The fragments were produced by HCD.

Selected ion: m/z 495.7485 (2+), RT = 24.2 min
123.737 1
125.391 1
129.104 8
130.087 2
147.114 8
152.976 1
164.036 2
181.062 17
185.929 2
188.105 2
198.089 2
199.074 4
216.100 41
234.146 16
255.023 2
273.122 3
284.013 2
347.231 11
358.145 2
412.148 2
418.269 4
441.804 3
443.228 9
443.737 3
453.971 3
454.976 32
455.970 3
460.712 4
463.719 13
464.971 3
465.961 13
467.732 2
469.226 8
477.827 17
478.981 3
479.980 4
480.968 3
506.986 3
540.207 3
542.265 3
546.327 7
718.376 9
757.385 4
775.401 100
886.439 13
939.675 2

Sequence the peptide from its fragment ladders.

Precursor: m/z 495.7485; charge: 2+; neutral mass: 989.482 Da.

The y series goes from the C-terminus, and its starting value is water plus a proton (19.018):
y1 147.114: +128.096 = K
y2 234.146: +87.032 = S
y3 347.231: +113.085 = L/I
y4 418.269: +71.038 = A
y5 546.327: +128.058 = Q
y7 718.376: +172.049 = a gap, perhaps D + G
y8 775.401: +57.025 = G
Gap between the last y ion and the whole peptide (MH+): 215.09 = a gap, perhaps N + T, or Q + S

Series: b; read from: N-terminus; start: a proton (1.007):
b2 216.100: +215.093 = a gap, perhaps N + T, or Q + S
b3 273.122: +57.022 = G

Together the steps give {215.093}G{172.049}QALSK, with each open stretch written as its mass. Each L may be isoleucine.

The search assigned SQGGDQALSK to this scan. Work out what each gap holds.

- SQ: calculated 215.091, observed 215.093
- GD: calculated 172.048, observed 172.049
Whole peptide: calculated 989.478 Da, measured 989.482.

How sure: secure
Fragment annotation:
| m/z | ion |
|---|---|
| 129.10 | y1-H2O |
| 130.09 | y1-NH3 |
| 147.11 | y1 |
| 188.11 | a2 |
| 198.09 | b2-H2O |
| 199.07 | b2-NH3 |
| 216.10 | b2 |
| 234.15 | y2 |
| 273.12 | b3 |
| 347.23 | y3 |
| 418.27 | y4 |
| 443.23 | y9-H2O²⁺ |
| 546.33 | y5 |
| 718.38 | y7 |
| 757.39 | y8-H2O |
| 775.40 | y8 |
| 886.44 | y9-NH3 |